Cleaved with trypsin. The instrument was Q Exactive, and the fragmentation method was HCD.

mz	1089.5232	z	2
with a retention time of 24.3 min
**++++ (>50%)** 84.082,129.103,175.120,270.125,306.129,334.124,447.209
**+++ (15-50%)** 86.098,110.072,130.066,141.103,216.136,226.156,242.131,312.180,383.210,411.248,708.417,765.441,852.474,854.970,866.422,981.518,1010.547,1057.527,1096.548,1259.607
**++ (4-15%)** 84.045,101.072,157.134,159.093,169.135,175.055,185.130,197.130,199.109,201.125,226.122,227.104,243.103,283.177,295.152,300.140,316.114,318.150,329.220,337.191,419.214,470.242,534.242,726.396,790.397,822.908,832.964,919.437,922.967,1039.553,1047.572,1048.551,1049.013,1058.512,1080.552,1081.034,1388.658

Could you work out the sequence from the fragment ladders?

The neutral mass is 2177.032 Da for the 2+ precursor at m/z 1089.5232.

y ions, from the C-terminus, starting at water plus a proton (19.018):
y1 175.120: +156.102 = R
y2 312.180: +137.060 = H
y3 411.248: +99.068 = V
y ion 708.417: +297.169 = a gap, left open
y ion 765.441: +57.024 = G
y ion 852.474: +87.033 = S
y ion 981.518: +129.044 = E
y ion 1096.548: +115.030 = D
y ion 1259.607: +163.059 = Y
y ion 1388.658: +129.051 = E
Beyond the last y ion, up to the whole peptide (MH+): 789.38 = a gap, left open

b series, reading in from the N-terminus, initial value a proton (1.007):
b2 334.124: +333.117 = a gap that may be M(+15.99) + W (this step gives no order)
b3 447.209: +113.085 = L/I
b4 534.242: +87.033 = S
b6 790.397: +256.155 = a gap that may be K + Q (this step gives no order)
b7 919.437: +129.040 = E

Putting the steps together: [333.117 Da]LS[256.155 Da]EYDESG[297.169 Da]VHR. This is not a full sequence. L is written for L/I.

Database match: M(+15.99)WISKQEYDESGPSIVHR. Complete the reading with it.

The gap of 333.117 is M(+15.99)W, calculated 333.115.
The gap of 256.155 is KQ, calculated 256.154.
The gap of 297.169 is PSI, calculated 297.169.
Peptide mass: 2177.021 Da (calculated).

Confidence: good, 95%
Interpreted peaks:
mz,ion
175.120,y1 +R
312.180,y2 +H
411.248,y3 +V
708.417,y6 +PSI
765.441,y7 +G
852.474,y8 +S
981.518,y9 +E
1096.548,y10 +D
1259.607,y11 +Y
1388.658,y12 +E
822.908,y14++ +KQ
866.422,y15++ +S
922.967,y16++ +I
334.124,b2 +M(+15.99)W
447.209,b3 +I
534.242,b4 +S
790.397,b6 +KQ
919.437,b7 +E
295.152,y2-NH3
270.125,b2-CH4SO
316.114,b2-H2O
383.210,b3-CH4SO
470.242,b4-CH4SO
726.396,b6-CH4SO
306.129,a2
419.214,a3
1057.527,parent-CH4SO++
201.125,int IS
216.136,int SK
329.220,int ISK
84.045,immonium E-H2O
84.082,immonium K-NH3
86.098,immonium L/I
101.072,immonium Q
110.072,immonium H
159.093,immonium W